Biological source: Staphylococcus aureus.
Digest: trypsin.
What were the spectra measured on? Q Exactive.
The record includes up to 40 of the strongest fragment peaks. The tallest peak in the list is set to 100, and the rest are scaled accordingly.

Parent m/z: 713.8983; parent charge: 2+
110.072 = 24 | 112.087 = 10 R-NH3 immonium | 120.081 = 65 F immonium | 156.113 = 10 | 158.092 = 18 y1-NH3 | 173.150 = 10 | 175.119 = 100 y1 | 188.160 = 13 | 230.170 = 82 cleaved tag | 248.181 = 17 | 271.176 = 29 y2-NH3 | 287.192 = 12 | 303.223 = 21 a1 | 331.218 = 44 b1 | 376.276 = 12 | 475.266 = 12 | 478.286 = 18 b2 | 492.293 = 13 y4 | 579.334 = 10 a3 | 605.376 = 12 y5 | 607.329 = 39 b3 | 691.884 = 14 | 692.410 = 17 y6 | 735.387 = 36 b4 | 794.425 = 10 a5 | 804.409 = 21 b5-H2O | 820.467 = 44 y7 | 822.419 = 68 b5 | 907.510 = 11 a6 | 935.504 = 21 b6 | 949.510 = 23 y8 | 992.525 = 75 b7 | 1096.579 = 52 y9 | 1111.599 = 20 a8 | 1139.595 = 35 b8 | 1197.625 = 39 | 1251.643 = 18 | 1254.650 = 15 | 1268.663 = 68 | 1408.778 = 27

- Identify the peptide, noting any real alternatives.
  * [TMT6plex]-TFEQSIGFLR: 0.99

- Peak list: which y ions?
  y1, y4, y5, y6, y7, y8 and y9.

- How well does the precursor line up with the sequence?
  m/z (calc) = 713.8982; error = +0.1 ppm.

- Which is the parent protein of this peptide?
  RNA-binding transcriptional accessory protein (AS572_13410, A0AAP7YS78), residues 535 to 544 (not unique: other genes encoding it, 14).

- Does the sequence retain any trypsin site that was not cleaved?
  Zero missed sites.